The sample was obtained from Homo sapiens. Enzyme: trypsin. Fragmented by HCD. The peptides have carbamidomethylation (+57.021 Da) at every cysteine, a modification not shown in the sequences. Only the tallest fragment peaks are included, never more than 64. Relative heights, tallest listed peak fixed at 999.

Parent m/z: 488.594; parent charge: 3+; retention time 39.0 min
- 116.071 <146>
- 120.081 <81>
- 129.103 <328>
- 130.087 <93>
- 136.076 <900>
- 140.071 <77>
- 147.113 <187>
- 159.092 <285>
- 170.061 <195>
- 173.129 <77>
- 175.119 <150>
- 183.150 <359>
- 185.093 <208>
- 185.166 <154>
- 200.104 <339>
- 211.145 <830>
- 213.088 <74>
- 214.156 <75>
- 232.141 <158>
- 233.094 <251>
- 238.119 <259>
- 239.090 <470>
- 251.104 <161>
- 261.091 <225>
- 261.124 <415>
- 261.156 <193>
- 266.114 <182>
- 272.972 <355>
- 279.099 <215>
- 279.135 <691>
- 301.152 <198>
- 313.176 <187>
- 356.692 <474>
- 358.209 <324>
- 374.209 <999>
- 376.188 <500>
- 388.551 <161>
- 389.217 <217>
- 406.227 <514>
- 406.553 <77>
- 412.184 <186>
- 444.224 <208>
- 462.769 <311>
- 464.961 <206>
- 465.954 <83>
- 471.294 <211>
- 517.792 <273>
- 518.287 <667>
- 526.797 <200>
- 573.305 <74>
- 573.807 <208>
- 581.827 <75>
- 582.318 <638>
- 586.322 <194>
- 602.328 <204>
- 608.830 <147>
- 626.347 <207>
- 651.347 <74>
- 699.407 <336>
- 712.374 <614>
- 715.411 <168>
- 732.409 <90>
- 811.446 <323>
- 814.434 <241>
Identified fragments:
- 147.113: y1 +K
- 261.156: y2 +N
- 389.217: y3 +Q
- 313.176: y5^2 +HV
- 712.374: y6 +S
- 356.692: y6^2
- 811.446: y7 +V
- 406.227: y7^2
- 462.769: y8^2 +I
- 526.797: y9^2 +Q
- 626.347: y11^2 +AQ
- 213.088: b2 +[-17.0265]-QT
- 412.184: b4 +AQ
- 129.103: y1-H2O
- 130.087: y1-NH3
- 517.792: y9-H2O^2
- 518.287: y9-NH3^2
- 581.827: y10-H2O^2
- 582.318: y10-NH3^2
- 266.114: b3-H2O
- 185.093: a2
- 301.152: int TAQ
Matches: {"[-17.0265]-QTAQQIVSHVQNK": "99%"}
PTMs: cyclisation to pyroglutamate on the N-terminus | Calculated mass: 1462.7528 Da | Cleavages seen: 9 of 12 | Organism: Homo sapiens | Precursor neutral mass: 1462.760 Da